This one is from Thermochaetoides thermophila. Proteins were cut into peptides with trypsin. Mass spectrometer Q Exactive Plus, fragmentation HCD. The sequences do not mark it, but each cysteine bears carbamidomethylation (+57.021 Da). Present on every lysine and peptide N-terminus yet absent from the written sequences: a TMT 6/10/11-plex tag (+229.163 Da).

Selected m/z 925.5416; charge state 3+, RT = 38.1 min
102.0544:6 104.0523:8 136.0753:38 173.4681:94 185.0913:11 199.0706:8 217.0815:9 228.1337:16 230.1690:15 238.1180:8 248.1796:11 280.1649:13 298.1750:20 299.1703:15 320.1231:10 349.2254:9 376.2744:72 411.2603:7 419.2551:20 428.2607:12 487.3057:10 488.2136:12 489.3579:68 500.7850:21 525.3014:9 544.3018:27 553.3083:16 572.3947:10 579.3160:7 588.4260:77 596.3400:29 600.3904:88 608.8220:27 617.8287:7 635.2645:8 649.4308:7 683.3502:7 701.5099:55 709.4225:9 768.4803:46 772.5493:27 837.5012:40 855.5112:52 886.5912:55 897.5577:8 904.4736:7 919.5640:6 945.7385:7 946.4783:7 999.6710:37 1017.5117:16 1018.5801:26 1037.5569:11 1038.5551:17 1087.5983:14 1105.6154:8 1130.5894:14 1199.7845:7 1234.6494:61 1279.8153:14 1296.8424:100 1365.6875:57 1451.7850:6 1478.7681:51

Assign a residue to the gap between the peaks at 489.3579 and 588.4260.
Observed difference: 99.0681. Matching residue: valine (V). Residue mass: 99.0684.

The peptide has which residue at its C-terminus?
That is lysine (K).

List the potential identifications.
VGTLPASYSEMLPSILNAIVLK
Probability correct: 0.99

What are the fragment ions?
376.2744 (y1 +K) | 489.3579 (y2 +L) | 588.4260 (y3 +V) | 701.5099 (y4 +I) | 772.5493 (y5 +A) | 886.5912 (y6 +N) | 999.6710 (y7 +L) | 1199.7845 (y9 +SI) | 1296.8424 (y10 +P) | 487.3057 (b3 +VGT) | 600.3904 (b4 +L) | 768.4803 (b6 +PA) | 855.5112 (b7 +S) | 1018.5801 (b8 +Y) | 1105.6154 (b9 +S) | 1234.6494 (b10 +E) | 1365.6875 (b11 +M) | 1478.7681 (b12 +L) | 1279.8153 (y10-17) | 837.5012 (b7-18) | 1087.5983 (b9-18) | 572.3947 (a4) | 185.0913 (internal-PS) | 199.0706 (internal-SE-18) | 217.0815 (internal-SE) | 228.1337 (internal-LN) | 280.1649 (internal-LPS-18) | 298.1750 (internal-LPS) | 299.1703 (internal-LNA) | 411.2603 (internal-LPSI) | 525.3014 (internal-PSILN) | 596.3400 (internal-PSILNA) | 635.2645 (internal-PASYSE) | 102.0544 (imm E) | 104.0523 (imm M) | 136.0753 (imm Y) | 230.1690 (intact tag)

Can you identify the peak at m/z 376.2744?
That's y1 at m/z 376.2744, in other words the last residue (K), charge 1+.

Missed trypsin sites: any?
None were missed.

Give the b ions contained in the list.
b3, b4, b6, b7, b8, b9, b10, b11 and b12.

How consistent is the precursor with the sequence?
m/z calculated: 925.5429. Resulting error: -1.4 ppm.